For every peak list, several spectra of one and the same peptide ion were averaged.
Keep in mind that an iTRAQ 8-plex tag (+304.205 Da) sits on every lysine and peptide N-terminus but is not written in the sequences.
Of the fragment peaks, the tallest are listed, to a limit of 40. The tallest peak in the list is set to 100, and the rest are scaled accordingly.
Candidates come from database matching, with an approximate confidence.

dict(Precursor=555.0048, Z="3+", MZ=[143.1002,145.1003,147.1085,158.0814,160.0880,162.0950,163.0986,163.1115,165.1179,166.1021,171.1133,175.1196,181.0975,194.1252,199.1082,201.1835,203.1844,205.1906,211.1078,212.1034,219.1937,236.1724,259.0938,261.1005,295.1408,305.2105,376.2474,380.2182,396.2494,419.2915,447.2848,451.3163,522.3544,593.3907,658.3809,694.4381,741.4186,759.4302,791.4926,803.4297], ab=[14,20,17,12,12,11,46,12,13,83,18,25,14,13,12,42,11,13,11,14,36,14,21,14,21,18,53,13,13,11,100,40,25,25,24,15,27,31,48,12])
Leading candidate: AAPNTIPTAAK
Chance of being right: 0.99
Mods: only the fixed ones
Formula: C60[13C]14H127N19[15N]2O21
Calculated mass: 1661.9926 Da
Matched intensity: 50%
Source protein: Branched-chain-amino-acid aminotransferase (ilvE, P0AB80)
Residues: 150-160
Residues the ladder does not order: P3-N4
Annotation: y1 (451.3163), y2 (522.3544), y3 (593.3907), y4 (694.4381), y5 (791.4926), y5++ (396.2494), b1 (376.2474), b2 (447.2848), b4 (658.3809), b5 (759.4302), b5-H2O (741.4186), a2 (419.2915), PT-CO internal (171.1133), PT-H2O internal (181.0975), PT internal (199.1082), PN internal (212.1034), cleaved tag (305.2105)

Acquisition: Species of origin: Escherichia coli. Fragmentation: HCD.